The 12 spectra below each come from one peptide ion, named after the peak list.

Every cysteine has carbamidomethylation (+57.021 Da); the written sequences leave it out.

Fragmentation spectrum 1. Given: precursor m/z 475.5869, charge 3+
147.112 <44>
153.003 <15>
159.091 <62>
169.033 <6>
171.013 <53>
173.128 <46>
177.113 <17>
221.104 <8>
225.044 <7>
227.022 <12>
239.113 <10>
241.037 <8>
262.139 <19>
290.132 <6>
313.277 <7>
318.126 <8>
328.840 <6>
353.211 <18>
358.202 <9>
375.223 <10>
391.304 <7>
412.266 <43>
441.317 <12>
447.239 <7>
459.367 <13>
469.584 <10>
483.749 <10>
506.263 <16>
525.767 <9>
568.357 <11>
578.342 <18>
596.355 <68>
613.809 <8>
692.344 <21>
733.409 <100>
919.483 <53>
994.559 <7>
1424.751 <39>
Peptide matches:
* RLAAPSHWMLDK, very high, 99%
Modifications: none
Monoisotopic mass: 1423.7394 Da
Precursor mass error: -0.4 ppm
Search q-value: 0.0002
Identified fragments:
147.112 → y1
159.091 → immonium W
262.139 → y2
290.132 → int(WM-CO)
318.126 → int(WM)
375.223 → y3
412.266 → b4
469.584 → parent-H2O+++
506.263 → y4
525.767 → b9++
568.357 → a6
578.342 → b6-H2O
596.355 → b6
692.344 → y5
733.409 → b7
919.483 → b8
1424.751 → parent

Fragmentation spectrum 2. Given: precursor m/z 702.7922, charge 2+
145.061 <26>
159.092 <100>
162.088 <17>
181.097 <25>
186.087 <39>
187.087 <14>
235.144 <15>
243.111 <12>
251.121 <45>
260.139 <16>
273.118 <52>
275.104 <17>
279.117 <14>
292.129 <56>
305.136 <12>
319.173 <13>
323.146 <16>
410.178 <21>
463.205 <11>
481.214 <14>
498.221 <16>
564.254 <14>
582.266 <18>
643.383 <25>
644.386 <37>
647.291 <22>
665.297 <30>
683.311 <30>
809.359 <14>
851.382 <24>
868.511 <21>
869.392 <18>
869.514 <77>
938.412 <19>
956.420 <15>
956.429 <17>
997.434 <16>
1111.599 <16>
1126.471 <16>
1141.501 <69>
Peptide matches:
* MFEEM[Oxidation]DTSVSGR, high, 90%
Modifications: oxidation on M5
Monoisotopic mass: 1403.5697 Da
Precursor mass error: +0.1 ppm
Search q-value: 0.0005
Identified fragments:
251.121 → a2
279.117 → b2
319.173 → y3
997.434 → y9
1126.471 → y10

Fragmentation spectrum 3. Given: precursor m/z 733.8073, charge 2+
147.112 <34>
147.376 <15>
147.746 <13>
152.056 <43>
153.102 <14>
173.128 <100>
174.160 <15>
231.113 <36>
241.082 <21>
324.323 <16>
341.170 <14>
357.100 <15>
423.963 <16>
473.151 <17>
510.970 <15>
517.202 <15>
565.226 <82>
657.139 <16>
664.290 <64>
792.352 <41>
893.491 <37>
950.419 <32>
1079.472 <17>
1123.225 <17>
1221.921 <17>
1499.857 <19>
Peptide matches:
* [Gln->pyro-Glu]-QFEESAQSWDEK, high, 90%
Modifications: cyclisation to pyroglutamate on the N-terminus
Monoisotopic mass: 1465.5998 Da
Precursor mass error: +0.2 ppm
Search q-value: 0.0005
Identified fragments:
147.112 → y1
231.113 → a2
517.202 → b4
664.290 → y5
792.352 → y6
950.419 → y8
1079.472 → y9

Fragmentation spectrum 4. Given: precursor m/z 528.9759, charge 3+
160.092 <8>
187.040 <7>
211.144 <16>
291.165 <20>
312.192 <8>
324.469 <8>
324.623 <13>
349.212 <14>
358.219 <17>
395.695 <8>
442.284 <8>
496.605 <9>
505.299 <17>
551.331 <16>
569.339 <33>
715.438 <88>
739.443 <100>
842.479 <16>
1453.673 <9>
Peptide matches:
* RIPTTIGMPLTISGK, high, 90%
Modifications: none
Monoisotopic mass: 1583.9069 Da
Precursor mass error: -0.6 ppm
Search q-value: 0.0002
Identified fragments:
211.144 → int(IP)
291.165 → y3
312.192 → int(IPT)
349.212 → y7-H2O++
358.219 → y7++
505.299 → y5
551.331 → b5-H2O
569.339 → b5
715.438 → y7
739.443 → b7

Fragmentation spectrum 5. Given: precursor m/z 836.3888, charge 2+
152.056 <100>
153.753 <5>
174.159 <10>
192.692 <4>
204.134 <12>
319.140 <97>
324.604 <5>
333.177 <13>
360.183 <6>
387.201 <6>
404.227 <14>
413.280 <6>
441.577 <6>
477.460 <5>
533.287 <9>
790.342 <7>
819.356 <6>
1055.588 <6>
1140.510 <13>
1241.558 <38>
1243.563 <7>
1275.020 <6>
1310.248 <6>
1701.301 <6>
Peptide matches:
* FGNITSCEVMTVEGK, high, 90%
Modifications: only the fixed ones
Monoisotopic mass: 1670.7644 Da
Precursor mass error: -0.8 ppm
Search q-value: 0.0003
Identified fragments:
204.134 → y2
319.140 → b3
333.177 → y3
533.287 → y5

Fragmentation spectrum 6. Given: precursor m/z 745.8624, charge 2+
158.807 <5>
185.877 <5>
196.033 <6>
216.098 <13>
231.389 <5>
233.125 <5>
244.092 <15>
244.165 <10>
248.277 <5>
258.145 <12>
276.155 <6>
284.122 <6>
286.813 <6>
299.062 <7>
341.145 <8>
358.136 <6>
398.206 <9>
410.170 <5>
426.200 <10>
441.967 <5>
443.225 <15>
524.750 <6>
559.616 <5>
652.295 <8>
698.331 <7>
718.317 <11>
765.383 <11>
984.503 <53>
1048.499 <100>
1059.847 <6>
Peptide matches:
* GVTNAPGEISVDGM[Oxidation]K, high, 90%
Modifications: oxidation on M14
Monoisotopic mass: 1489.7083 Da
Precursor mass error: +1.3 ppm
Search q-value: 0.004
Identified fragments:
216.098 → int(TN)
258.145 → b3
284.122 → int(PGE)
426.200 → b5-NH3
443.225 → b5
524.750 → y10++
652.295 → y6
765.383 → y7
984.503 → y10-CH4SO
1048.499 → y10

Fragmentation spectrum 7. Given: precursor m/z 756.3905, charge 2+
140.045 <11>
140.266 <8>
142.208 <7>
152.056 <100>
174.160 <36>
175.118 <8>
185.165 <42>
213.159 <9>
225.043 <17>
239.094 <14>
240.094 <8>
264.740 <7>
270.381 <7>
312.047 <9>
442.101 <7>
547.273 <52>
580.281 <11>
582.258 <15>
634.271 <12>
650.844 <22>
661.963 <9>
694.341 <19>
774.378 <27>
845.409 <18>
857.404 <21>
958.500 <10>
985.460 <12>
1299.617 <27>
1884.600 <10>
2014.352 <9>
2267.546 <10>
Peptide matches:
* VLNSLQYFPESSK, high, 90%
Modifications: none
Monoisotopic mass: 1510.7668 Da
Precursor mass error: -0.2 ppm
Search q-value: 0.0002
Identified fragments:
185.165 → a2
213.159 → b2
547.273 → y5
694.341 → y6
857.404 → y7
985.460 → y8
1299.617 → y11

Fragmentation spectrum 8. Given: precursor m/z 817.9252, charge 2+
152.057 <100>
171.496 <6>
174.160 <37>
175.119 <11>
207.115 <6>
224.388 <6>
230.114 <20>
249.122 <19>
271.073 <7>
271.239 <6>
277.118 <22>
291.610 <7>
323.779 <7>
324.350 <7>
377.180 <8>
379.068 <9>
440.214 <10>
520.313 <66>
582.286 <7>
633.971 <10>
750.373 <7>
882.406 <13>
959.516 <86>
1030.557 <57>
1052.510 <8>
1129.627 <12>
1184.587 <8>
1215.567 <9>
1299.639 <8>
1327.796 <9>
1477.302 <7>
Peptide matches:
* FETQVAPINDPYLK, high, 90%
Modifications: none
Monoisotopic mass: 1633.8352 Da
Precursor mass error: +0.4 ppm
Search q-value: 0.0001
Identified fragments:
230.114 → int(TQ)
249.122 → a2
277.118 → b2
440.214 → int(PIND)
520.313 → y4
959.516 → y8
1030.557 → y9
1129.627 → y10

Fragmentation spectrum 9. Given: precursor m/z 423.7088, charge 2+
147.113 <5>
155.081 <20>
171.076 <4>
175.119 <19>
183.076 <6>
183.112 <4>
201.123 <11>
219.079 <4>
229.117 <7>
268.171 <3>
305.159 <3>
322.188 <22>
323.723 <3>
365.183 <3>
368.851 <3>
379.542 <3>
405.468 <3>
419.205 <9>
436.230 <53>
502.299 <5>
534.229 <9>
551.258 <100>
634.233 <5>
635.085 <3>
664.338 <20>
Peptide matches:
* [Gln->pyro-Glu]-QALDNFR, very high, 99%
Modifications: cyclisation to pyroglutamate on the N-terminus
Monoisotopic mass: 845.4032 Da
Precursor mass error: -0.1 ppm
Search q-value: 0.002
Identified fragments:
155.081 → a2
175.119 → y1
183.076 → b2
201.123 → int(LD-CO)
229.117 → int(LD)
305.159 → y2-NH3
322.188 → y2
419.205 → y3-NH3
436.230 → y3
534.229 → y4-NH3
551.258 → y4
664.338 → y5

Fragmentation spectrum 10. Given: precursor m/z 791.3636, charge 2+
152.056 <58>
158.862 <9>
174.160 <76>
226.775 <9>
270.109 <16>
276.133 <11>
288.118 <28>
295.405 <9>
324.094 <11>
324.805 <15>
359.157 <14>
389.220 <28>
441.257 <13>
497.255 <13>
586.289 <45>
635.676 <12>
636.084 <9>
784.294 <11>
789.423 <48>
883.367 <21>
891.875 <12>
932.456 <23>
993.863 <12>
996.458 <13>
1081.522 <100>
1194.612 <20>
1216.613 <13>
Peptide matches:
* [Acetyl]-STGANLLVM[Oxidation]NDTCK, high, 90%
Modifications: acetylation on the N-terminus and oxidation on M9
Monoisotopic mass: 1580.7174 Da
Precursor mass error: -3.0 ppm
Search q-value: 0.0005
Identified fragments:
270.109 → b3-H2O
288.118 → b3
359.157 → b4
586.289 → b6
784.294 → y6
883.367 → y7
932.456 → y8-CH4SO
996.458 → y8

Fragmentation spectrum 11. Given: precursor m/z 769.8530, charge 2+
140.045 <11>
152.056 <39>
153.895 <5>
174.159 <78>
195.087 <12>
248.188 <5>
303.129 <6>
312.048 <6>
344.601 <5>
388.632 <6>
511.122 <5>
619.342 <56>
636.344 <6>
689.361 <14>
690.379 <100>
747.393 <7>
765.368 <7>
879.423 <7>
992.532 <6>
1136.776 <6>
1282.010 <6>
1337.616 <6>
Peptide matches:
* NSTDELNFLDDQK, high, 90%
Modifications: none
Monoisotopic mass: 1537.6896 Da
Precursor mass error: +1.2 ppm
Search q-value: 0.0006
Identified fragments:
303.129 → b3
765.368 → y6
879.423 → y7
1337.616 → y11

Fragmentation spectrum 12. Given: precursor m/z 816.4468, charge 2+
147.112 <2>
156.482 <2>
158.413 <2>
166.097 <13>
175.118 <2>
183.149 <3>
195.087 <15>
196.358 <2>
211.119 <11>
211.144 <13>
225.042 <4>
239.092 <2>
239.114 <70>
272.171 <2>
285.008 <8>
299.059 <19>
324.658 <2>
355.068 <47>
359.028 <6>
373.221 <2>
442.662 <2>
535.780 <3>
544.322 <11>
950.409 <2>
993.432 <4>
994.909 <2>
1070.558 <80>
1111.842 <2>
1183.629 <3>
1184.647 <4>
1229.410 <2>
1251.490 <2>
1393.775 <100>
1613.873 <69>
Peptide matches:
* HTPILPAGASTNVPTR, high, 90%
Modifications: none
Monoisotopic mass: 1630.8791 Da
Precursor mass error: -0.0 ppm
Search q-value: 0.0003
Identified fragments:
175.118 → y1
183.149 → int(PI-CO)
211.119 → a2
211.144 → int(PI)
239.114 → b2
373.221 → y3
535.780 → y11++
544.322 → b5-H2O
1070.558 → y11
1183.629 → y12
1393.775 → y14

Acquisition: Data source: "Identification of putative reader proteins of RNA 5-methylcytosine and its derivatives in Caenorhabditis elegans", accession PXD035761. Sample source (organism): Caenorhabditis elegans. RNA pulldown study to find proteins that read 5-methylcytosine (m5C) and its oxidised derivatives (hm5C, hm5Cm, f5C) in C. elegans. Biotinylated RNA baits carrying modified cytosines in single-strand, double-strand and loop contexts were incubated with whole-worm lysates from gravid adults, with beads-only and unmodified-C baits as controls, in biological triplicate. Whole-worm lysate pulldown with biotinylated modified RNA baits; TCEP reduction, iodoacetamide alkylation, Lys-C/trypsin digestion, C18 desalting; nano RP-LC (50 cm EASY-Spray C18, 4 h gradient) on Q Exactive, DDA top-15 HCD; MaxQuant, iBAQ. The enzyme used for digestion was trypsin. Run on Q Exactive. Where isotope peaks gave a fragment's charge, it was converted to its singly charged m/z.